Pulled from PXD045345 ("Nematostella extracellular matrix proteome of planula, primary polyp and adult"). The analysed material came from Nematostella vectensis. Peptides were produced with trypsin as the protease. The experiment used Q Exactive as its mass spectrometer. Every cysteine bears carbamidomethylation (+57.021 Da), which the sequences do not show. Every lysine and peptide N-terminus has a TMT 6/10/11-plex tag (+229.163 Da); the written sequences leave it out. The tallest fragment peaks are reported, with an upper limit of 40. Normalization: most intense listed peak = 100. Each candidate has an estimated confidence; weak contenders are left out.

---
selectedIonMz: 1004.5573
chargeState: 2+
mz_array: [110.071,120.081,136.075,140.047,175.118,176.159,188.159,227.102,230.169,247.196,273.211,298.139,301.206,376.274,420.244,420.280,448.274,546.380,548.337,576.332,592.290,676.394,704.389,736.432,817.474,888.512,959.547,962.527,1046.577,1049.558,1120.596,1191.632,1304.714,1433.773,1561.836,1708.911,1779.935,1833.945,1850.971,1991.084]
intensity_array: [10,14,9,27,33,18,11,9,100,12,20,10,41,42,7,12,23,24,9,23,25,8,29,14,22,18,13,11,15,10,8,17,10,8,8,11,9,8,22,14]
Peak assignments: 175.118: y1, 736.432: y6, 962.527: y8, 1049.558: y9, 1120.596: y10, 1191.632: y11, 1304.714: y12, 301.206: b1, 448.274: b2, 576.332: b3, 704.389: b4, 817.474: b5, 888.512: b6, 959.547: b7, 1046.577: b8, 273.211: a1, 420.280: a2, 548.337: a3, 676.394: a4, 227.102: internal PE, 298.139: internal PEA, 120.081: immonium F, 136.075: immonium Y, 230.169: whole tag
Leading candidate: AFQQLAASPEAYLTLR
Match confidence: 99%
Modified residues: only the fixed ones | Theoretical neutral mass: 2007.0992 Da | Mass error: +0.4 ppm | Intensity explained: 65% | Bonds covered: 10 of 15 | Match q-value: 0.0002 | Protein match: DNA-dependent protein kinase catalytic subunit (NEMVEDRAFT_v1g126386, A7SPT8) | Neutral mass: 2007.100 Da | Stretches of unproven order: P9-E10, A11-L15